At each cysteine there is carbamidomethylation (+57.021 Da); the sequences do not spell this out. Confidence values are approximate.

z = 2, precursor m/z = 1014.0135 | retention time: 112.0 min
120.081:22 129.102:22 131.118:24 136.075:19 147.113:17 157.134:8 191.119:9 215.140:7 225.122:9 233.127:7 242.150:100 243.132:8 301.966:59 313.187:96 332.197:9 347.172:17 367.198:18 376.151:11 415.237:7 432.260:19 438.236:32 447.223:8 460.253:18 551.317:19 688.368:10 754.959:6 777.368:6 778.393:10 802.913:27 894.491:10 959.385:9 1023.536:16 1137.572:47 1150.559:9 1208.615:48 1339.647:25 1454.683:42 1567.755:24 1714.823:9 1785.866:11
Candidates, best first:
1. LQAFLDMANETEILAGYK (high, 99%)
Modified residues: none
Molecular formula: C91H143N21O29S
Monoisotopic mass: 2026.0081 Da
Precursor error: +2.1 ppm
Explained intensity: 78%
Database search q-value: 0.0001
Ion assignments: 120.081 is F immonium; 129.102 is y1-H2O; 136.075 is Y immonium; 147.113 is y1; 215.140 is internal EI-CO; 225.122 is b2-NH3; 242.150 is b2; 243.132 is internal EI; 313.187 is b3; 332.197 is internal AFL; 347.172 is internal QAF; 367.198 is y3; 432.260 is a4; 438.236 is y4; 447.223 is internal AFLD; 460.253 is b4; 551.317 is y5; 688.368 is b6; 894.491 is y8; 1023.536 is y9; 1137.572 is y10; 1208.615 is y11; 1339.647 is y12; 1454.683 is y13; 1567.755 is y14; 1714.823 is y15; 1785.866 is y16

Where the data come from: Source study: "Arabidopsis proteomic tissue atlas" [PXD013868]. The specimen is from Arabidopsis thaliana. Atlas of the proteome and phosphoproteome of 30 tissues of Arabidopsis thaliana Col-0, with protein complex profiling by size-exclusion chromatography in leaf, flower and root, and a seed protein chase experiment with cycloheximide or MG132 over 8 to 24 h. Each sample was deeply fractionated offline, so runs are fractions of samples. Sample details: strain: Columbia-0; genotype: wild type. Proteins were cut into peptides with trypsin. Acquisition: HCD on Q Exactive HF.